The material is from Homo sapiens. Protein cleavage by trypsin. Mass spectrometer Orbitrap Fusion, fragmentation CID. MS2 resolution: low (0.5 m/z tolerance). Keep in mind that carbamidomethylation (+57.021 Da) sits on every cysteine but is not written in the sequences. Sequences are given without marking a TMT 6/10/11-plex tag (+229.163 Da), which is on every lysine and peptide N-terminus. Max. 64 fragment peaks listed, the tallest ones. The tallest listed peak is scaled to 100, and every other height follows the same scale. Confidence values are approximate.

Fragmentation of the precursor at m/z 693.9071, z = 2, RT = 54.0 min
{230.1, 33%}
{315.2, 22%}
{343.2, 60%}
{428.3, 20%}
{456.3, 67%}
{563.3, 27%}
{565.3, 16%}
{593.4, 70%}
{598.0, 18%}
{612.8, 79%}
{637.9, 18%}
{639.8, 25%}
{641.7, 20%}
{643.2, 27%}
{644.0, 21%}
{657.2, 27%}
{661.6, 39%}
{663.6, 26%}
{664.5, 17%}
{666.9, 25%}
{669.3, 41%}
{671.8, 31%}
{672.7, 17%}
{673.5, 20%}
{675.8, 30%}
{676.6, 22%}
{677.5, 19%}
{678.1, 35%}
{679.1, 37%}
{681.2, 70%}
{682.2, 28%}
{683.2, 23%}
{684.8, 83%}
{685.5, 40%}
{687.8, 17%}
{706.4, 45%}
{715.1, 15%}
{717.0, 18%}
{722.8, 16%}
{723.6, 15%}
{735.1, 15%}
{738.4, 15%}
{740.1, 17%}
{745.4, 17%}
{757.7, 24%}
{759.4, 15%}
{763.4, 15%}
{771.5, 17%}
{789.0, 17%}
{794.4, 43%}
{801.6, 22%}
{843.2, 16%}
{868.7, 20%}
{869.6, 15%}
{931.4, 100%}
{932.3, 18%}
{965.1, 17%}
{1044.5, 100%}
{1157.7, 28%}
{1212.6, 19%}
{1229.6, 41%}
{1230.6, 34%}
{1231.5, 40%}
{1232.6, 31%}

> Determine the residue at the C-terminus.
Residue: arginine (R).

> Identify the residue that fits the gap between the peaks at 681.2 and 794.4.
The gap comes to 113.2. The residue that fits is leucine or isoleucine (L/I), residue mass 113.1.

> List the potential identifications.
LLHIYQQSR, 0.99

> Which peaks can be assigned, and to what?
931.4 = y7+ | 1044.5 = y8+ | 684.8 = parent-H2O++ | 593.4 = b3+ | 681.2 = y5+ | 456.3 = b2+ | 343.2 = b1+ | 706.4 = b4+ | 794.4 = y6+ | 682.2 = y5+ 13C | 563.3 = b7++ | 315.2 = a1+ | 428.3 = a2+ | 1212.6 = b8+ | 932.3 = y7+ 13C | 565.3 = a3+

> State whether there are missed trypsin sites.
None.

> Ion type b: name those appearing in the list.
b1, b2, b3, b4, b7 and b8.

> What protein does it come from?
RAS guanyl-releasing protein 2 (RASGRP2, Q7LDG7), residues 56 to 64.